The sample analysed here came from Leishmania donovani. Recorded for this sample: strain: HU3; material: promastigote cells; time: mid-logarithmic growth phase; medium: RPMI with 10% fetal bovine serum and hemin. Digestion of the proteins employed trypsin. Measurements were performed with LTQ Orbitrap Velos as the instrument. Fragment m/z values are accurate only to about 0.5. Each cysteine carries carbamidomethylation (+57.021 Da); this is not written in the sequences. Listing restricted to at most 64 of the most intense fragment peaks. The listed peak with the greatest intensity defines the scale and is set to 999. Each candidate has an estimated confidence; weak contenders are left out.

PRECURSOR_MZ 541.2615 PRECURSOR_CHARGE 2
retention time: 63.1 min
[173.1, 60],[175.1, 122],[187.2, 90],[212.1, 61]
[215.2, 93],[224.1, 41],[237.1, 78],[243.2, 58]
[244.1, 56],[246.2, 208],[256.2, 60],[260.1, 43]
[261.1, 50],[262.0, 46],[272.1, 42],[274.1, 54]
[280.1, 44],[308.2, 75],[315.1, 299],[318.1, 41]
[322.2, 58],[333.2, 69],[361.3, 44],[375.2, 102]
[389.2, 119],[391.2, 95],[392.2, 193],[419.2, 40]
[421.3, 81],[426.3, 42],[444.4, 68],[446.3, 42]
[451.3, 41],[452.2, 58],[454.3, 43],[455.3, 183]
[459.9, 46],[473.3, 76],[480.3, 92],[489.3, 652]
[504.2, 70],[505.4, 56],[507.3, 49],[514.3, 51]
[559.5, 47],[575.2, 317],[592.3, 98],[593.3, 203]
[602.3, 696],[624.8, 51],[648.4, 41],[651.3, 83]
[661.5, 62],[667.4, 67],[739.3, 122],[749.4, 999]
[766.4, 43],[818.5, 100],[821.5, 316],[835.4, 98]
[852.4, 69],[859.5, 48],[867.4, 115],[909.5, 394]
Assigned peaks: y1 +R = 175.1, y2 +A = 246.2, y3 +E = 375.2, y4 +N = 489.3, y5 +I = 602.3, y6 +F = 749.4, y7 +C = 909.5, y7 2+ = 455.3, b2 +AT = 173.1, b3 +C = 333.2, b4 +F = 480.3, b5 +I = 593.3, b3-H2O = 315.1, a4 = 452.2
Possible sequences: {"ATCFINEAR": "99%"}
PTMs: only the fixed ones
Chemical formula: C45H72N14O15S
Mass error: +5.7 ppm
Measured neutral mass: 1080.508 Da
Order not fixed by the main ion series: A1-T2